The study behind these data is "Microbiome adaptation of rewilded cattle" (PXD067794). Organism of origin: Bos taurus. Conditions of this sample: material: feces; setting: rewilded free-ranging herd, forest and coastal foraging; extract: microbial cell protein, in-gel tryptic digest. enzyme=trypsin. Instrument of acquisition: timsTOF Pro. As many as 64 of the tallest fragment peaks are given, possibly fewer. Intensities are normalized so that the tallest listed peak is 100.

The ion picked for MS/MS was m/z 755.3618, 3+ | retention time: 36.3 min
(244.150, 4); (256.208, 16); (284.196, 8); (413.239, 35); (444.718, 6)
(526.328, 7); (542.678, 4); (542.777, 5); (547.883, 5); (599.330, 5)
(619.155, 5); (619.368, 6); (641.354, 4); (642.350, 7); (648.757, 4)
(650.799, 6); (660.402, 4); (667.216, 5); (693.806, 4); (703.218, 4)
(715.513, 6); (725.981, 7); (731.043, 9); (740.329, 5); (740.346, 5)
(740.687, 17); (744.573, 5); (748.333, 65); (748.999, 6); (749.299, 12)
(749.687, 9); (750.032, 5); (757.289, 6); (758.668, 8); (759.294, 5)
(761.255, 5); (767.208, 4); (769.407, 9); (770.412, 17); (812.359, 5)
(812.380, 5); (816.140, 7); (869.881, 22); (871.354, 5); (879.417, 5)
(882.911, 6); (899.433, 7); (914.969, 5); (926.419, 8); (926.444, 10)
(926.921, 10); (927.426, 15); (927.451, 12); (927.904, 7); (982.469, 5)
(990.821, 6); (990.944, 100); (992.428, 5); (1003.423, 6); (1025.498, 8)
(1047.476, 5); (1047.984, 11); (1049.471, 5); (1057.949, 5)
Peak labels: y4²⁺ 244.15; y13²⁺ 748.33; y14²⁺ +Q 812.36; y15²⁺ +D 869.88; y16²⁺ +L 926.42; y17²⁺ +E 990.94; y18²⁺ +L 1047.48; b2 +[Carbamidomethyl]-LL 284.20; b3 +E 413.24; b4 +L 526.33; b5 +D 641.35; b6 +Q 769.41; parent-NH3³⁺ 749.69; y16²⁺+i 926.92; y16²⁺+2i 927.43; y18²⁺+i 1047.98
Best match: [Carbamidomethyl]-LLELDQPPQDDEDPDSPKR (very low, 35%)
Observed mass: 2263.064 Da